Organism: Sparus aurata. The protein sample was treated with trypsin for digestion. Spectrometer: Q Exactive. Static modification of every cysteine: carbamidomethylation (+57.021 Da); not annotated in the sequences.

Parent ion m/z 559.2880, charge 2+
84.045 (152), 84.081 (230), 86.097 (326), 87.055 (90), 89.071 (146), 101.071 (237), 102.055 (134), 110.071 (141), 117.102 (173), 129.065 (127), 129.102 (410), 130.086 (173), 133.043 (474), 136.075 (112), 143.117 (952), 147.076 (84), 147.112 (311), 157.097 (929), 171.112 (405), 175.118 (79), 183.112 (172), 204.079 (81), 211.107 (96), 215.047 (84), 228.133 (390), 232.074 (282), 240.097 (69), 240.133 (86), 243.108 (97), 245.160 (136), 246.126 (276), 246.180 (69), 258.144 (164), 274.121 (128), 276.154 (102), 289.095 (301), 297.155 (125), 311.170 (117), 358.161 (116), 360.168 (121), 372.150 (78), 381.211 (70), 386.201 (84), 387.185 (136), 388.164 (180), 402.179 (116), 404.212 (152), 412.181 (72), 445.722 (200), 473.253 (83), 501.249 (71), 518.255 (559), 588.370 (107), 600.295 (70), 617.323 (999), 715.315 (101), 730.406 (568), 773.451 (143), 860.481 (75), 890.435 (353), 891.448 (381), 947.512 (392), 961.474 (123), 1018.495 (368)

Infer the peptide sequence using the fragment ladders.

The neutral mass calculated from the precursor m/z 559.2880 and charge 2+ is 1116.561 Da.

y ions: C-terminus first, starting mass water plus a proton (19.018):
y1 147.112: +128.094 = K
y2 276.154: +129.042 = E
y3 404.212: +128.058 = Q
y4 518.255: +114.043 = N
y5 617.323: +99.068 = V
y6 730.406: +113.083 = L/I
y7 890.435: +160.029 = C(+57.02)
y8 961.474: +71.039 = A
y9 1018.495: +57.021 = G
Subtracting the last y ion from MH+: 99.07 = V

Beginning at a proton (1.007), read the b ions from the N-terminus:
b? 157.097: +156.090 = possibly R, or G + V (order not shown)
b? 228.133: +71.036 = A
b? 388.164: +160.031 = C(+57.02)
b? 501.249: +113.085 = L/I

So the match is VGACIVNQEK, and its mass works out to 1116.560 Da. Telling L from I takes more than these masses.

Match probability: 99%
Annotated peaks: y1 at 147.112; y2 at 276.154; y3 at 404.212; y4 at 518.255; y5 at 617.323; y6 at 730.406; y7 at 890.435; y7++ at 445.722; y8 at 961.474; y9 at 1018.495; b2 at 157.097; b3 at 228.133; b4 at 388.164; b5 at 501.249; y1-NH3 at 130.086; y2-H2O at 258.144; y3-H2O at 386.201; y3-NH3 at 387.185; y5-NH3 at 600.295; a2 at 129.102; a4 at 360.168; a5 at 473.253; int(GA) at 129.065; int(AC-CO) at 204.079; int(AC) at 232.074; int(NQ) at 243.108; int(CI-CO) at 246.126; int(CI) at 274.121; int(GAC) at 289.095; int(NQE) at 372.150; int(GACI) at 402.179; imm. E-H2O at 84.045; imm. K-NH3 at 84.081; imm. L/I at 86.097; imm. N at 87.055; imm. Q at 101.071; imm. E at 102.055; imm. C(cam) at 133.043